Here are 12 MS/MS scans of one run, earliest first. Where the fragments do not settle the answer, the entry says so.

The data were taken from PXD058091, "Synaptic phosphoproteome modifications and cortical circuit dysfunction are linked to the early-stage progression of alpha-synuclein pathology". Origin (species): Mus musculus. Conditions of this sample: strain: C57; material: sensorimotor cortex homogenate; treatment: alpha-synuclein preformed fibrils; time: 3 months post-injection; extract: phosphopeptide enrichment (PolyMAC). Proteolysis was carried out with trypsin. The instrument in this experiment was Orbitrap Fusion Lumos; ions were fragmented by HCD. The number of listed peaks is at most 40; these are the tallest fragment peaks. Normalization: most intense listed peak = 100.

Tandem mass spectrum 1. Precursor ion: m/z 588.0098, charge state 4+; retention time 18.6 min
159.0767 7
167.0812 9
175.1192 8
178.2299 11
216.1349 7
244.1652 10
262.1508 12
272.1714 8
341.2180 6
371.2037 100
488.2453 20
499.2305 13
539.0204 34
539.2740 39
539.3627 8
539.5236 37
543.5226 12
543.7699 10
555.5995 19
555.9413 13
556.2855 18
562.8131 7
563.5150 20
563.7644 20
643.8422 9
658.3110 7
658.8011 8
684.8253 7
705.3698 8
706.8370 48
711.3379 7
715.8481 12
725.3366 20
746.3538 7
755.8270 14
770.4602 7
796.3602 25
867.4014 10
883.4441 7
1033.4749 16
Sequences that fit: {"(+42.01)-ADRGGPAEAPS(+79.97)PRGS(+79.97)PRPESR": "probable"}
Elemental formula: C89H147N33O38P2
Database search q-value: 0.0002
From protein: Transmembrane protein 245 (Tmem245, B1AZA5)
Species: Mus musculus
Precursor neutral mass: 2348.010 Da
Order not shown by the fragments: A1-G5, P6-E8, P10-S15, P16-R17, P18-E19
Peaks accounted for: y1 (175.1192) | y2 (262.1508) | y4 (488.2453) | y6(2+) (371.2037) | b5 (499.2305) | b8 (796.3602) | b9 (867.4014) | b11-H3PO4 (1033.4749) | b15-H3PO4(2+) (755.8270) | p-H3PO4(4+) (563.5150) | p-H3PO4(4+) 13C (563.7644)

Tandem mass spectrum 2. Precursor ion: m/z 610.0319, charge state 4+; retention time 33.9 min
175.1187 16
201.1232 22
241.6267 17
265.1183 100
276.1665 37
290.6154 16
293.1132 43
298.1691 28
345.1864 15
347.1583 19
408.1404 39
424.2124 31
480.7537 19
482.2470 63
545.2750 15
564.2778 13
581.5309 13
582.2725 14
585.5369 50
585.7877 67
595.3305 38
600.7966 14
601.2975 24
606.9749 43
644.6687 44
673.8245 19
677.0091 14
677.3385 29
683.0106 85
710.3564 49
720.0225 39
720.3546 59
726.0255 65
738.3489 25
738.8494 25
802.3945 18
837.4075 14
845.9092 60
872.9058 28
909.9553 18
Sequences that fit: {"YEDIKSKEEQELHDIHS(+79.97)TR": "probable"}
Elemental formula: C100H158N29O40P
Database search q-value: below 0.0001
From protein: Neuronal membrane glycoprotein M6-a (Gpm6a, P35802)
Species: Mus musculus
Precursor neutral mass: 2436.098 Da
Order not shown by the fragments: Y1-E2, I4-D14, H16-S17
Peaks accounted for: y1 (175.1187) | y2 (276.1665) | y4(2+) (290.6154) | y5(2+) (347.1583) | b2 (293.1132) | b3 (408.1404) | b14(2+) (872.9058) | b14(3+) (582.2725) | y3-H3PO4 (345.1864) | y4-H3PO4 (482.2470) | y4-H3PO4(2+) (241.6267) | y5-H3PO4 (595.3305) | y5-H3PO4(2+) (298.1691) | y6-H3PO4 (710.3564) | y8-H3PO4(2+) (480.7537) | y9-H3PO4(2+) (545.2750) | y11-H3PO4(2+) (673.8245) | y13-H3PO4(2+) (802.3945) | y14-H3PO4(2+) (845.9092) | y15-H3PO4(2+) (909.9553) | b7-NH3(2+) (424.2124) | b12-NH3(2+) (738.3489) | a2 (265.1183) | p-H3PO4(4+) (585.5369) | p-H3PO4(4+) 13C (585.7877) | b12-NH3(2+) 13C (738.8494)

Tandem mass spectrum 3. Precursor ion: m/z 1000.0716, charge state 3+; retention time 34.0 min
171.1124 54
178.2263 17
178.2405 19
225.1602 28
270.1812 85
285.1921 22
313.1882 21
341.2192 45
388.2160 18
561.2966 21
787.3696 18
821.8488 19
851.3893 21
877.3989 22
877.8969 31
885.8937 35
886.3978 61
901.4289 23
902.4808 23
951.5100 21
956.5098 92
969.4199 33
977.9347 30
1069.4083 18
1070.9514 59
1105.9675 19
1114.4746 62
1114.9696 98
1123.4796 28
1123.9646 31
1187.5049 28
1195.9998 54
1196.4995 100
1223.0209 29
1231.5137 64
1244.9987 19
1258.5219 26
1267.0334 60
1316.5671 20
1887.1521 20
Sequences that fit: {"GLVAAY(+79.97)SGESDS(+79.97)EEEQERGGPEREEK": "possible", "GLVAAYS(+79.97)GESDS(+79.97)EEEQERGGPEREEK": "unlikely", "GLVAAYSGES(+79.97)DS(+79.97)EEEQERGGPEREEK": "unlikely"}
The site of the modification is ambiguous.
From protein: RNA-binding protein 10 (Rbm10, Q99KG3)
Species: Mus musculus
Precursor neutral mass: 2997.193 Da
Peaks accounted for, taking the likeliest candidate: y4 (561.2966) | y8 (901.4289) | y14(2+) (851.3893) | b2 (171.1124) | b3 (270.1812) | b4 (341.2192) | y15-H3PO4(2+) (885.8937) | y20-H3PO4(2+) (1123.4796) | y21-H3PO4(2+) (1244.9987) | b21-H3PO4(2+) (1105.9675) | y15-H3PO4(2+) 13C (886.3978)

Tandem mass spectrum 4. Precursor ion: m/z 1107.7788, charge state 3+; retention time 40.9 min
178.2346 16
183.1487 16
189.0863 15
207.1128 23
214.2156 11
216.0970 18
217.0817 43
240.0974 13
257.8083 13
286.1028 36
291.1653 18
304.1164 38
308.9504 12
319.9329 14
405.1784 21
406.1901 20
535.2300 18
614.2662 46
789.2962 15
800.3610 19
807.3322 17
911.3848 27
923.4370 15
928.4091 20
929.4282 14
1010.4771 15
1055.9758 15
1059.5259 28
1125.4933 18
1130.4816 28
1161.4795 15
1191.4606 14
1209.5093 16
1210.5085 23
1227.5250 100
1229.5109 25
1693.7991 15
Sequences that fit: {"TDSFSNTASS(+79.97)PDATS(+79.97)PTGPLPSDQHQEDSGK": "unlikely", "TDSFS(+79.97)NTASSPDATS(+79.97)PTGPLPSDQHQEDSGK": "unlikely", "TDSFSNTAS(+79.97)SPDATS(+79.97)PTGPLPSDQHQEDSGK": "unlikely", "TDSFSNT(+79.97)ASSPDATS(+79.97)PTGPLPSDQHQEDSGK": "unlikely"}
The site of the modification is ambiguous.
Precursor neutral mass: 3320.315 Da
Peaks accounted for, taking the likeliest candidate: y3 (291.1653) | y4 (406.1901) | y5 (535.2300) | y7 (800.3610) | y8 (928.4091) | y10 (1130.4816) | y11 (1227.5250) | y11(2+) (614.2662) | b2 (217.0817) | b3 (304.1164) | b9 (911.3848) | y11-H2O (1209.5093) | y11-NH3 (1210.5085) | b3-H2O (286.1028) | a2 (189.0863) | int NT (216.0970)

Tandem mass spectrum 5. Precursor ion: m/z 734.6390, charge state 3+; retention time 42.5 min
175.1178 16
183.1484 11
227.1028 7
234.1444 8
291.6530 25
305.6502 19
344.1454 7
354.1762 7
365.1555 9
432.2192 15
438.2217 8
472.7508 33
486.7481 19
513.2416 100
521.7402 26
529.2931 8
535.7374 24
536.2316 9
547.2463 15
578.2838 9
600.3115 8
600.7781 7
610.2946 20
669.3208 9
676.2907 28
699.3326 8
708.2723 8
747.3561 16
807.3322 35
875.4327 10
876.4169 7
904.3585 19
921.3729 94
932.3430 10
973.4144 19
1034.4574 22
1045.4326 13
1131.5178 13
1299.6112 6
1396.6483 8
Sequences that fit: {"SRDAT(+79.97)PPVS(+79.97)PINMEDQER": "likely", "S(+79.97)RDATPPVS(+79.97)PINMEDQER": "unlikely"}
The site of the modification is ambiguous.
From protein: Transcription factor JunB (Junb, P09450)
Species: Mus musculus
Precursor neutral mass: 2200.895 Da
Peaks accounted for, taking the likeliest candidate: y1 (175.1178) | y3 (432.2192) | y4 (547.2463) | y5 (676.2907) | y6 (807.3322) | y7 (921.3729) | y8 (1034.4574) | y9 (1131.5178) | b6 (708.2723) | y11-H3PO4 (1299.6112) | y12-H3PO4 (1396.6483) | y13-H3PO4(2+) (747.3561) | b5-H3PO4 (513.2416) | b6-H3PO4 (610.2946) | b6-H3PO4(2+) (305.6502) | b7-H3PO4(2+) (354.1762) | b9-H3PO4 (973.4144) | b10-H3PO4(2+) (535.7374)

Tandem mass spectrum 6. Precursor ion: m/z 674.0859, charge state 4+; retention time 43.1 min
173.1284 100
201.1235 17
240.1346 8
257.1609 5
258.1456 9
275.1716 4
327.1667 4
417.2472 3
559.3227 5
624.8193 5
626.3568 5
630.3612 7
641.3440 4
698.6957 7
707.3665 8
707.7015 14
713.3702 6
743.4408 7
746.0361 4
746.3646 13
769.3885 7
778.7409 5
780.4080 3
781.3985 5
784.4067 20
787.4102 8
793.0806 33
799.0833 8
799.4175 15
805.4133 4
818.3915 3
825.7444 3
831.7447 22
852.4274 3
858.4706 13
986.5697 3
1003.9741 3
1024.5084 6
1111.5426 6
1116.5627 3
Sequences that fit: {"SIGSLPEREPSAS(+79.97)TSQKDLAAAAAQK": "unlikely", "SIGS(+79.97)LPEREPSASTSQKDLAAAAAQK": "unlikely", "SIGSLPEREPS(+79.97)ASTSQKDLAAAAAQK": "unlikely", "SIGSLPEREPSASTS(+79.97)QKDLAAAAAQK": "unlikely"}
The site of the modification is ambiguous.
Precursor neutral mass: 2692.314 Da
Peaks accounted for, taking the likeliest candidate: y2 (275.1716) | y4 (417.2472) | y6 (559.3227) | y7 (630.3612) | y8 (743.4408) | y9 (858.4706) | y10 (986.5697) | y21(3+) (746.0361) | y24(3+) (831.7447) | b2 (201.1235) | b3 (258.1456) | y2-H2O (257.1609) | b3-H2O (240.1346) | b4-H2O (327.1667) | a2 (173.1284)

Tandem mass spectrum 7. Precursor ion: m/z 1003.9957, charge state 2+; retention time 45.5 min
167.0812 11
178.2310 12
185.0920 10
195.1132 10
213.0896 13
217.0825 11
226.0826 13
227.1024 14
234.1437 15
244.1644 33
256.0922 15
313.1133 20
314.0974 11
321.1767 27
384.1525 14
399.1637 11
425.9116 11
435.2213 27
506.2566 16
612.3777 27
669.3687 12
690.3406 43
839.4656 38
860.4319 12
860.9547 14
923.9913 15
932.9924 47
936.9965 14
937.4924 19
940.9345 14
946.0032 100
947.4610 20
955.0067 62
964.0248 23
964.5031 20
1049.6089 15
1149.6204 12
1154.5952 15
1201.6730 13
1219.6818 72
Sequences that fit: {"LGGPSASLRPLTS(+79.97)PSANSSK": "probable"}
Elemental formula: C81H140N25O32P
From protein: Tether containing UBX domain for GLUT4 (Aspscr1, Q8VBT9)
Species: Mus musculus
Precursor neutral mass: 2005.977 Da
Order not shown by the fragments: G2-R9, P10-L11, T12-S13, P14-S15, S19-K20
Peaks accounted for: y2 (234.1437) | y3 (321.1767) | y4 (435.2213) | y5 (506.2566) | y7 (690.3406) | y19(2+) (947.4610) | b9 (839.4656) | b11 (1049.6089) | b13-H3PO4 (1219.6818) | p-H3PO4(2+) (955.0067)

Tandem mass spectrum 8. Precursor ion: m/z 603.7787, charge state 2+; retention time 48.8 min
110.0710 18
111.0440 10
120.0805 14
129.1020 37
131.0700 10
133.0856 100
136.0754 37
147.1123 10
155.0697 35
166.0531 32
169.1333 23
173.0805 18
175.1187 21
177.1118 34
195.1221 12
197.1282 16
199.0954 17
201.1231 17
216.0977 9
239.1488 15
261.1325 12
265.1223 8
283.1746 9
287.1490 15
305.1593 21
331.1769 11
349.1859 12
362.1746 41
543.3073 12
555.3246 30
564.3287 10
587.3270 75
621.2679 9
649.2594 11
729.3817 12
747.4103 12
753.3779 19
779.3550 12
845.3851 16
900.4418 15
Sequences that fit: {"SPTS(+79.97)PVPVPVM(+15.99)": "likely", "S(+79.97)PTSPVPVPVM(+15.99)": "unlikely"}
The site of the modification is ambiguous.
From protein: Protein kinase C gamma type (Prkcg, P63318)
Species: Mus musculus
Precursor neutral mass: 1205.543 Da
Peaks accounted for, taking the likeliest candidate: y1 (166.0531) | y2 (265.1223) | y3 (362.1746) | b6 (649.2594) | b8 (845.3851) | y2-CH4SO (201.1231) | b8-H3PO4 (747.4103) | a6 (621.2679)

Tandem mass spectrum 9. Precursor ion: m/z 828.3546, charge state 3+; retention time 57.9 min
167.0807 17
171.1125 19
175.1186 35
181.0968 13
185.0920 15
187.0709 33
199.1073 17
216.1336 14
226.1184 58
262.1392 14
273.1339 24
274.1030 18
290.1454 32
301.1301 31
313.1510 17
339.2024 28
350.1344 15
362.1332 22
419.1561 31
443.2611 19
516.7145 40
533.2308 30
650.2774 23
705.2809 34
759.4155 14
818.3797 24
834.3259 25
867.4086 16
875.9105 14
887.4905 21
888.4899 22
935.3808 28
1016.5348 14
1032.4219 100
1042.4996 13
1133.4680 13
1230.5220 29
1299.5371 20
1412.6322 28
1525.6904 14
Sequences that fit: {"(-17.03)-QSYGESPQLLS(+79.97)PTPTEGDQDDR": "probable"}
Elemental formula: C100H152N27O45P
Precursor neutral mass: 2482.042 Da
Order not shown by the fragments: Q1-Y3, E5-S11, P14-T15, G17-D18, Q19-D20
Peaks accounted for: y1 (175.1186) | y2 (290.1454) | y4 (533.2308) | y6 (705.2809) | y7 (834.3259) | y9 (1032.4219) | y9(2+) (516.7145) | y10 (1133.4680) | y11 (1230.5220) | b3 (362.1332) | b4 (419.1561) | y12-H3PO4 (1299.5371) | y12-H3PO4(2+) (650.2774) | y13-H3PO4 (1412.6322) | y16-H3PO4(2+) (875.9105) | int SP-H2O (167.0807) | int PT-CO (171.1125) | int PT-H2O (181.0968) | int SP (185.0920) | int GE (187.0709) | int PT (199.1073) | int PQ (226.1184) | int GES (274.1030) | int SPQ (313.1510) | int PQL (339.2024) | int YGE (350.1344)

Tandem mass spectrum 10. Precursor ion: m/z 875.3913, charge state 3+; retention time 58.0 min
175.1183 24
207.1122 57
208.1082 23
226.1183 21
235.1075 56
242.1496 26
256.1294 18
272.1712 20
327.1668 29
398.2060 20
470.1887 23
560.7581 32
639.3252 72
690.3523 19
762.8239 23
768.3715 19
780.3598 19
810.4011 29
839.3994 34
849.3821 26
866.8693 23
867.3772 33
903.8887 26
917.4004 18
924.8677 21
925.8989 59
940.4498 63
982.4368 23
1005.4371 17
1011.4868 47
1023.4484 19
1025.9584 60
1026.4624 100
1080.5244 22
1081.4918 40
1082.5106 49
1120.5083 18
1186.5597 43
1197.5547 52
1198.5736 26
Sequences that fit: {"AYLQSITPQGYS(+79.97)DSEERESMPR": "likely", "AYLQSIT(+79.97)PQGYSDSEERESMPR": "unlikely"}
The site of the modification is ambiguous.
From protein: Zinc finger E-box-binding homeobox 2 (Zeb2, Q9R0G7)
Species: Mus musculus
Precursor neutral mass: 2623.152 Da
Peaks accounted for, taking the likeliest candidate: y1 (175.1183) | y2 (272.1712) | y9 (1120.5083) | y9(2+) (560.7581) | b2 (235.1075) | y13-H3PO4(2+) (762.8239) | y16-H3PO4(2+) (925.8989) | y17-H3PO4(2+) (982.4368) | y18-H3PO4(2+) (1025.9584) | a2 (207.1122) | int TPQ (327.1668) | y18-H3PO4(2+) 13C (1026.4624)

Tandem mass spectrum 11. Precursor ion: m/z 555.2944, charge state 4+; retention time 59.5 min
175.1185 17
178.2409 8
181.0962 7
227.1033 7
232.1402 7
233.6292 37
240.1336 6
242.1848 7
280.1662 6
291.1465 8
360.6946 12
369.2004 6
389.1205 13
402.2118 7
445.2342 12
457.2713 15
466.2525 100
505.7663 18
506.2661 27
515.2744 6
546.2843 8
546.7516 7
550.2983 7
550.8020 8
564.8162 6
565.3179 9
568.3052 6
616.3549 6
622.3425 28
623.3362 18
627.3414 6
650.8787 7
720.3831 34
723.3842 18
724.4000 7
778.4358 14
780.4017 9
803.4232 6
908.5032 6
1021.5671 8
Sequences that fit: {"IKAPVHFVEPLS(+79.97)PTGVPGHR": "confident"}
Elemental formula: C99H157N28O28P
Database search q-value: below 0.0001
From protein: Calmodulin-regulated spectrin-associated protein 1 (Camsap1, A2AHC3)
Species: Mus musculus
Precursor neutral mass: 2217.148 Da
Order not shown by the fragments: I1-K2, A3-E9, P10-L11, S12-P13, G18-H19
Peaks accounted for: y1 (175.1185) | y3 (369.2004) | y4 (466.2525) | y4(2+) (233.6292) | y5 (565.3179) | y6 (622.3425) | y7 (723.3842) | b2 (242.1848) | b9 (1021.5671) | b11(2+) (616.3549) | y8-NH3 (803.4232) | y8-NH3(2+) (402.2118) | y9-H3PO4(2+) (445.2342) | y11-H3PO4(2+) (550.2983) | b12-H3PO4(2+) (650.8787) | b15-H3PO4(2+) (778.4358) | p-H2O(4+) (550.8020) | int EP (227.1033)

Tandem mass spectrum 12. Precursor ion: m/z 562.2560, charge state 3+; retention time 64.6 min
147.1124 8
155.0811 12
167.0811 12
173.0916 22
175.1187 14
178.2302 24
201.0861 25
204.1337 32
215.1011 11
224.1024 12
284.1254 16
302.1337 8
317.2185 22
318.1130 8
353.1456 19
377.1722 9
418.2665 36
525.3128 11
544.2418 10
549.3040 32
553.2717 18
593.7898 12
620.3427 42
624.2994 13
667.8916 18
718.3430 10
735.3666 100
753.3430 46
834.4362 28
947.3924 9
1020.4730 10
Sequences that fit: {"AETVS(+79.97)PGEVDAMTLGK": "confident"}
Elemental formula: C67H114N17O29PS
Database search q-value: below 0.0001
From protein: G protein-regulated inducer of neurite outgrowth 1 (Gprin1, Q3UNH4)
Species: Mus musculus
Precursor neutral mass: 1683.746 Da
Order not shown by the fragments: A1-E2, V4-E8
Peaks accounted for: y1 (147.1124) | y2 (204.1337) | y3 (317.2185) | y4 (418.2665) | y5 (549.3040) | y6 (620.3427) | y7 (735.3666) | y8 (834.4362) | b2 (201.0861) | b3 (302.1337) | y7-NH3 (718.3430) | y12-H3PO4(2+) (593.7898) | b3-H2O (284.1254) | b7-H3PO4 (624.2994) | b8-H3PO4 (753.3430) | a2 (173.0916) | int PG (155.0811) | int VD (215.1011) | int DAM (318.1130)